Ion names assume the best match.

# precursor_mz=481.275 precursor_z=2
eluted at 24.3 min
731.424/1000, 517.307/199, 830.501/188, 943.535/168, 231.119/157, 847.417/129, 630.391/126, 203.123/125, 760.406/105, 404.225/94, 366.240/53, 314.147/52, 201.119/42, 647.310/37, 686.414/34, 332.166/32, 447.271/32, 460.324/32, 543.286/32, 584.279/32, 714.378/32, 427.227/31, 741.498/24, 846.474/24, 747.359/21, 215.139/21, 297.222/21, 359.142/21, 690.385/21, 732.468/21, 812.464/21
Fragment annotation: 404.225 [y3], 517.307 [y4], 630.391 [y5], 731.424 [y6], 830.501 [y7], 231.119 [b2], 332.166 [b3], 686.414 [b6], 314.147 [b3-H2O], 427.227 [b4-H2O], 203.123 [a2], 201.119 [internal VT], 215.139 [internal TL]
Assignment: MVTLIQTR (almost certain)
Modifications: none | Elemental formula: C41H76N12O12S | Explained intensity: 72% | Residues the ladder does not order: T7-R8

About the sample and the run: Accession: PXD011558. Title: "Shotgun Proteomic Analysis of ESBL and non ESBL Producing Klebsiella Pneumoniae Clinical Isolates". Biological source: Klebsiella pneumoniae subsp. pneumoniae KP5-1. Proteins were subjected to digestion with trypsin. Spectra from TripleTOF 5600.